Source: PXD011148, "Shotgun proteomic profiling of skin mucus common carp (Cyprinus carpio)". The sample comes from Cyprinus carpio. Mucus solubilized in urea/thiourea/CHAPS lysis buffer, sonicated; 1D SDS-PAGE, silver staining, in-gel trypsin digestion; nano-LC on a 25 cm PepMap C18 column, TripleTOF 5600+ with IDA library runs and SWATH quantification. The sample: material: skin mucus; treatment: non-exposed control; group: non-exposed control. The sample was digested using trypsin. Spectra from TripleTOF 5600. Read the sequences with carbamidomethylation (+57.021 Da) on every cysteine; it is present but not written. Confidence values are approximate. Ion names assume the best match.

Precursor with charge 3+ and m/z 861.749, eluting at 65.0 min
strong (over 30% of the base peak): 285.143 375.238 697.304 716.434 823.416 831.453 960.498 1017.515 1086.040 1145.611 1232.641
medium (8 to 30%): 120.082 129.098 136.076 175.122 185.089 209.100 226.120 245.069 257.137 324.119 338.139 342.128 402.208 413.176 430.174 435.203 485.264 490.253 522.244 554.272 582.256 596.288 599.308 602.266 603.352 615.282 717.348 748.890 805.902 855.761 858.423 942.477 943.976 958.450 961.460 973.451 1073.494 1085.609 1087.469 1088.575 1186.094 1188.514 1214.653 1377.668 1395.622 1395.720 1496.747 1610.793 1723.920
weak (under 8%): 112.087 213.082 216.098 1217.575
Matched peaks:
* 175.122 = y1 +R
* 375.238 = y3 +TV
* 490.253 = y4 +D
* 603.352 = y5 +L
* 716.434 = y6 +I
* 831.453 = y7 +D
* 960.498 = y8 +E
* 1088.575 = y9 +K
* 1145.611 = y10 +G
* 1232.641 = y11 +S
* 1395.720 = y12 +Y
* 1496.747 = y13 +T
* 748.890 = y13++
* 1610.793 = y14 +N
* 805.902 = y14++
* 1723.920 = y15 +L
* 943.976 = y16++ +Y
* 1017.515 = y17++ +F
* 1086.040 = y18++ +H
* 1186.094 = y20++ +EA
* 342.128 = b3 +DPE
* 697.304 = b6 +AHF
* 973.451 = b8 +YL
* 1087.469 = b9 +N
* 1188.514 = b10 +T
* 942.477 = y8-H2O
* 1214.653 = y11-H2O
* 324.119 = b3-H2O
* 185.089 = a2
* 855.761 = precursor-H2O+++
* 216.098 = int NT
* 112.087 = R-NH3 immonium
* 120.082 = F immonium
* 136.076 = Y immonium
Peptide: DPEAHFYLNTYSGKEDILDTVR [99%]
Modifications: none
Elemental formula: C115H171N29O39
Calculated mass: 2582.2289 Da
Explained intensity: 65%
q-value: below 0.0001
Measured neutral mass: 2582.225 Da